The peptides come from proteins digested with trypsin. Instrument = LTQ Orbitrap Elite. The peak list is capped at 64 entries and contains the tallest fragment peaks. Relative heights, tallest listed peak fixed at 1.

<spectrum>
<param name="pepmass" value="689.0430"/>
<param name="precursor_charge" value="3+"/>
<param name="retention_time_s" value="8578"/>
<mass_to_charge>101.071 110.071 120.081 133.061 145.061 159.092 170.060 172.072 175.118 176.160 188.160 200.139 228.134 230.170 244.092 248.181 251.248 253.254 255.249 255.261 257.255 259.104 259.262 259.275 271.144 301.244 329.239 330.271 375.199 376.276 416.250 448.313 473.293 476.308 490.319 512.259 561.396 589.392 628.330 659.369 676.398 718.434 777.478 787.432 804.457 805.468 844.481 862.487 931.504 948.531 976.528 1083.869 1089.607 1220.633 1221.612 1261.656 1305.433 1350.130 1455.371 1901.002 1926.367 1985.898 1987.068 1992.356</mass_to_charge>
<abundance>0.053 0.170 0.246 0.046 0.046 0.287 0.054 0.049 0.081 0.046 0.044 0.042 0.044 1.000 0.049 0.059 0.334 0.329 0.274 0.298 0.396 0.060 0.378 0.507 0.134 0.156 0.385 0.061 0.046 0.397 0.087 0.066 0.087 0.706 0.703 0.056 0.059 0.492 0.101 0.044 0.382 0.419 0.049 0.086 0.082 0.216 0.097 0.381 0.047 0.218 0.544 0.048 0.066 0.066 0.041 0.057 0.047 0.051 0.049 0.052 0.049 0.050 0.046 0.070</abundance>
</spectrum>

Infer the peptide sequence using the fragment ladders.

Precursor m/z 689.0430 at 3+ works out to 2064.107 Da neutral mass.

Reading the y ions from the C-terminus, with water plus a proton (19.018) as the start:
y1 376.276: +357.258 = K(+229.16)
y2 490.319: +114.043 = N
y3 676.398: +186.079 = W
y4 804.457: +128.059 = Q
Last y ion to whole peptide (MH+): 1260.66 = residues not identified by this step

b series read N-terminus first; origin at a proton (1.007):
b1 329.239: +328.232 = V with the terminal +229.16
b2 476.308: +147.069 = F
b3 589.392: +113.084 = L/I
b4 718.434: +129.042 = E
b5 805.468: +87.034 = S
b6 862.487: +57.019 = G
b7 976.528: +114.041 = N
b8 1089.607: +113.079 = L/I
b10 1261.656: +172.049 = possibly D + G (order not shown)

From these steps alone: [+229.1629]-VFLESGNL<172.049>QWNK[+229.1629]. Leu and Ile weigh the same, so both are written L.

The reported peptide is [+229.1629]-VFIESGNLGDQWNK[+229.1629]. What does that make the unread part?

172.049 = GD (calculated 172.048)
The peptide's calculated mass is 2064.105 Da.

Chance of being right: 0.99
Ions assigned:
376.276,y1
490.319,y2
676.398,y3
804.457,y4
329.239,b1
476.308,b2
589.392,b3
718.434,b4
805.468,b5
862.487,b6
976.528,b7
1089.607,b8
1261.656,b10
473.293,y2-NH3
659.369,y3-NH3
787.432,y4-NH3
844.481,b6-H2O
301.244,a1
448.313,a2
561.396,a3
948.531,a7
145.061,int SG
172.072,int GN
200.139,int NL-CO
228.134,int NL
244.092,int DQ
259.104,int SGN
101.071,Imm-Q
120.081,Imm-F
159.092,Imm-W
230.170,cleaved tag